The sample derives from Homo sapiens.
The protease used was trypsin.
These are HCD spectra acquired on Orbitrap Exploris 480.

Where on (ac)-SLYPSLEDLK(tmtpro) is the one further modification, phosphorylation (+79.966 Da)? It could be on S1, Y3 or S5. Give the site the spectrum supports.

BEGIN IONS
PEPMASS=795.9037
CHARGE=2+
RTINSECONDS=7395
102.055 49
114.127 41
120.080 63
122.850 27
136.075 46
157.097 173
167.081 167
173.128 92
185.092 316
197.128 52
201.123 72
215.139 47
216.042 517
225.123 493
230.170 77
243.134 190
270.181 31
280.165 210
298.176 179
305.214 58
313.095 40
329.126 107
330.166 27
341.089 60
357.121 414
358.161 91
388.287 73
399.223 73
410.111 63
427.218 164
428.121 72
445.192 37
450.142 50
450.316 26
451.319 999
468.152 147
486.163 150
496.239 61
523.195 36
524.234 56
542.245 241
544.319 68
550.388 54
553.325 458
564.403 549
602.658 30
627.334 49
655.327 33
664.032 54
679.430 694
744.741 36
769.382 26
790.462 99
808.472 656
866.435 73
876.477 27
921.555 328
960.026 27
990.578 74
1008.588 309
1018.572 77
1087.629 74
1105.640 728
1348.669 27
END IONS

Modification site Y3, peptide (ac)-SLY(ph)PSLEDLK(tmtpro). ion(s): b2+ at 243.134 and y8+ at 1348.669 | fits: Y3 | does not fit: S1. Fits Y3, not S5: y7++ at 553.325, y6+ at 1008.588 and y7+ at 1105.640.

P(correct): 0.99
Interpreted peaks: y1+ at 451.319, y2+ at 564.403, y3+ at 679.430, y4+ at 808.472, y5+ at 921.555, y6+ at 1008.588, y7+ at 1105.640, y7++ at 553.325, y8+ at 1348.669, b2+ at 243.134, b3+ at 486.163, y4-H2O+ at 790.462, y6-H2O+ at 990.578, y7-H2O+ at 1087.629, y7-H2O++ at 544.319, b2-H2O+ at 225.123, b3-H2O+ at 468.152, a1+ at 102.055, a2+ at 215.139, PS-CO internal at 157.097, PS-H2O internal at 167.081, SL-CO internal at 173.128, PS internal at 185.092, SL internal at 201.123, PSL-H2O internal at 280.165, PSL internal at 298.176, Y(ph)P-CO internal at 313.095, LY(ph)-CO internal at 329.126, SLE internal at 330.166, Y(ph)P internal at 341.089, LY(ph) internal at 357.121, LED internal at 358.161, Y(ph)PS-H2O internal at 410.111, PSLE internal at 427.218, Y(ph)PS internal at 428.121, SLED internal at 445.192, PSLED internal at 542.245, PSLEDL internal at 655.327, imm. Y at 136.075, imm. Y(ph) at 216.042, whole tag at 305.214